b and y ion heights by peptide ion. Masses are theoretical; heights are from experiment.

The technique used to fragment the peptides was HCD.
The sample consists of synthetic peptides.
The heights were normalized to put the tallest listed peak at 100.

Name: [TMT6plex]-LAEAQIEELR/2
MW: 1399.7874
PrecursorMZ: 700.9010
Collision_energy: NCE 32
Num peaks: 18
175.119 60 y1
288.203 100 y2
343.254 54 b1
414.291 26 b2
417.246 29 y3
543.334 42 b3
546.288 6 y4
614.371 24 b4
659.372 8 y5
742.430 73 b5
787.431 10 y6
855.514 30 b6
858.468 43 y7
984.556 48 b7
987.511 24 y8
1058.548 78 y9
1113.599 71 b8
1226.683 24 b9

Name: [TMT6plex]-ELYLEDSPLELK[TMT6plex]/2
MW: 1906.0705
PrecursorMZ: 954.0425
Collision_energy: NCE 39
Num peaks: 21
359.213 100 b1
376.276 61 y1
472.297 66 b2
489.360 40 y2
618.402 17 y3
635.360 50 b3
731.486 3 y4
748.444 18 b4
828.539 23 y5
877.487 13 b5
915.571 24 y6
992.514 29 b6
1030.598 6 y7
1079.546 11 b7
1159.641 6 y8
1176.599 1 b8
1272.725 6 y9
1289.683 2 b9
1418.725 3 b10
1435.788 2 y10
1548.872 1 y11

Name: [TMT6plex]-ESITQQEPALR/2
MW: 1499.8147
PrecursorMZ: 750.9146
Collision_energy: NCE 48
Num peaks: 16
175.119 100 y1
288.203 9 y2
357.201 1 y6^2
359.213 64 b1
446.245 89 b2
456.293 82 y4
559.329 47 b3
585.336 4 y5
660.377 29 b4
713.394 3 y6
788.435 17 b5
841.453 2 y7
916.494 7 b6
942.500 3 y8
1045.536 2 b7
1142.616 3 y10

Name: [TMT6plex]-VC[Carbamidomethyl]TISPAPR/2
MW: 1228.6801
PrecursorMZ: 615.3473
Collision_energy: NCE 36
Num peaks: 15
175.119 40 y1
272.172 32 y2
329.239 65 b1
343.209 6 y3
440.262 34 y4
489.269 28 b2
527.294 26 y5
590.317 57 b3
640.378 21 y6
703.401 57 b4
741.425 25 y7
790.433 100 b5
887.486 6 b6
901.456 97 y8
958.523 69 b7